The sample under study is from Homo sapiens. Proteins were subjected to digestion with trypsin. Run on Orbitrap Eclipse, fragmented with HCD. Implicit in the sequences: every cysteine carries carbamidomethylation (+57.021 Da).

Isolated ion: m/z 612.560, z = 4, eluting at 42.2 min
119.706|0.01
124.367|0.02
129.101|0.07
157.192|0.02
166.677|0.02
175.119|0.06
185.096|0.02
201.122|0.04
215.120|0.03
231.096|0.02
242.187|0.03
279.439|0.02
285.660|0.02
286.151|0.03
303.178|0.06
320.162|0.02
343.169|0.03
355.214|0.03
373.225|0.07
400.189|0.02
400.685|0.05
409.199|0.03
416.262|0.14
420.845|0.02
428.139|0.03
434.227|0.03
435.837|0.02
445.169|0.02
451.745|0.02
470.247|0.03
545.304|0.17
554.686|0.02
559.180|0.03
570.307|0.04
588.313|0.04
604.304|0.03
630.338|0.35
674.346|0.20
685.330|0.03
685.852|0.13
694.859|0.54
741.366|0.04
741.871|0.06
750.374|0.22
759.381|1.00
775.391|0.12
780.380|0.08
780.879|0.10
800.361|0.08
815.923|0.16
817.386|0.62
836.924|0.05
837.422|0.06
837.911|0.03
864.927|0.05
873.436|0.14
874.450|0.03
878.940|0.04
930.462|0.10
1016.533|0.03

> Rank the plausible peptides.
KLMNTNDLEESRQLTEEIQR 99%

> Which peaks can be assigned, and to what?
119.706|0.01 unknown
124.367|0.02 unknown
129.101|0.07 unknown
157.192|0.02 unknown
166.677|0.02 unknown
175.119|0.06 y(1)
185.096|0.02 unknown
201.122|0.04 unknown
215.120|0.03 unknown
231.096|0.02 internal-TE
242.187|0.03 b(2)
279.439|0.02 unknown
285.660|0.02 b(5)-H2O(2+)
286.151|0.03 y(2)-NH3
303.178|0.06 y(2)
320.162|0.02 unknown
343.169|0.03 b(6)-NH3(2+)
355.214|0.03 b(3)-H2O
373.225|0.07 b(3)
400.189|0.02 b(7)-H2O(2+)
400.685|0.05 b(7)-NH3(2+)
409.199|0.03 b(7)(2+)
416.262|0.14 y(3)
420.845|0.02 unknown
428.139|0.03 unknown
434.227|0.03 unknown
435.837|0.02 unknown
445.169|0.02 internal-NTND
451.745|0.02 unknown
470.247|0.03 b(4)-NH3
545.304|0.17 y(4)
554.686|0.02 unknown
559.180|0.03 unknown
570.307|0.04 b(5)-H2O
588.313|0.04 b(5)
604.304|0.03 unknown
630.338|0.35 y(10)(2+)
674.346|0.20 y(5)
685.330|0.03 b(6)-NH3
685.852|0.13 y(11)-H2O(2+)
694.859|0.54 y(11)(2+)
741.366|0.04 unknown
741.871|0.06 unknown
750.374|0.22 y(12)-H2O(2+)
759.381|1.00 y(12)(2+)
775.391|0.12 y(6)
780.380|0.08 b(13)(2+)
780.879|0.10 b(13)(2+) M+1
800.361|0.08 b(7)-NH3
815.923|0.16 y(13)(2+)
817.386|0.62 b(7)
836.924|0.05 b(14)(2+)
837.422|0.06 b(14)(2+) M+1
837.911|0.03 unknown
864.927|0.05 y(14)-NH3(2+)
873.436|0.14 y(14)(2+)
874.450|0.03 unknown
878.940|0.04 unknown
930.462|0.10 b(8)
1016.533|0.03 y(8)

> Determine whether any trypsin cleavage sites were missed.
2 missed, following K1 and R12.

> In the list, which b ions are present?
b2, b3, b5, b7, b8, b13 and b14.